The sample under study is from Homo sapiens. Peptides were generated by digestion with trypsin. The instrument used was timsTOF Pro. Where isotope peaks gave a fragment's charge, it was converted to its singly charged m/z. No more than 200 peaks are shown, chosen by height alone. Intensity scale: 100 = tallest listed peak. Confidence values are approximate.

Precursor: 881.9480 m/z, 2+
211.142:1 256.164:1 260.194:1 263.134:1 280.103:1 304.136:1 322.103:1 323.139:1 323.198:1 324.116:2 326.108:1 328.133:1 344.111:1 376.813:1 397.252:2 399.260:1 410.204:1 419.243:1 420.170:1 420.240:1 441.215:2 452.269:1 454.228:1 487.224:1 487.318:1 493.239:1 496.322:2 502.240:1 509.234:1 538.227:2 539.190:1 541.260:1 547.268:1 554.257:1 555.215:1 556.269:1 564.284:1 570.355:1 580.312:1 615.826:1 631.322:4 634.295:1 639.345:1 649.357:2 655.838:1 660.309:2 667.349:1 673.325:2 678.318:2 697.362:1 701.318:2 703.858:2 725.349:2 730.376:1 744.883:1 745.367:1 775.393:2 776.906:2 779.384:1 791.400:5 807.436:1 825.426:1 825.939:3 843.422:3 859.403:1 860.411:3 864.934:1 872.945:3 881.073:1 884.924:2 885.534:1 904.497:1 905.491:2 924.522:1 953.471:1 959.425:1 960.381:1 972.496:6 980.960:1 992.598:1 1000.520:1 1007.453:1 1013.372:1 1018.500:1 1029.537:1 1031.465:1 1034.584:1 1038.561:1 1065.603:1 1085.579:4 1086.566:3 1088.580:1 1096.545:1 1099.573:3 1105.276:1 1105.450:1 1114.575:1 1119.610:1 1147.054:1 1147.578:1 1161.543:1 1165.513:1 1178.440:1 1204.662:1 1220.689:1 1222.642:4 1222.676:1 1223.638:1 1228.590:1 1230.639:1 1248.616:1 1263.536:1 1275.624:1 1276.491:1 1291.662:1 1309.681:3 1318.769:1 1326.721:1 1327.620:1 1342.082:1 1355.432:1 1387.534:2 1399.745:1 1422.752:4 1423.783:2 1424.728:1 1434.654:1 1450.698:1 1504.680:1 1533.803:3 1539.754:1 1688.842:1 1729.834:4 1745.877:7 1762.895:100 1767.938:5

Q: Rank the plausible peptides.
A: NPEISHLLNNPDIMR [near certain, 99%]

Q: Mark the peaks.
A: b3-H2O at 323.139, b3-NH3 at 324.116, y3 at 419.243, b4 at 454.228, b5 at 541.260, y5 at 631.322, b6-H2O at 660.309, b6 at 678.318, y6 at 745.367, b7 at 791.400, y7 at 859.403, prec-H2O++ at 872.945, b8 at 904.497, y8 at 972.496, b9-H2O at 1000.520, y9 at 1085.579, b10-H2O at 1114.575, y10 at 1222.642, y10 isotope at 1223.638, y11-H2O at 1291.662, y11 at 1309.681, b12-NH3 at 1327.620, y12 at 1422.752, y13-H2O at 1533.803, prec at 1762.895

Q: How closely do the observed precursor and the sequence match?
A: Theoretical m/z 881.9489; mass error -1.0 ppm.

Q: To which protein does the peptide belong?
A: Ubiquilin-2 (UBQLN2, Q9UHD9), residues 218 to 232.

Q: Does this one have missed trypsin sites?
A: Missed sites: 0.

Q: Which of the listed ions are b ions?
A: b4, b5, b6, b7 and b8.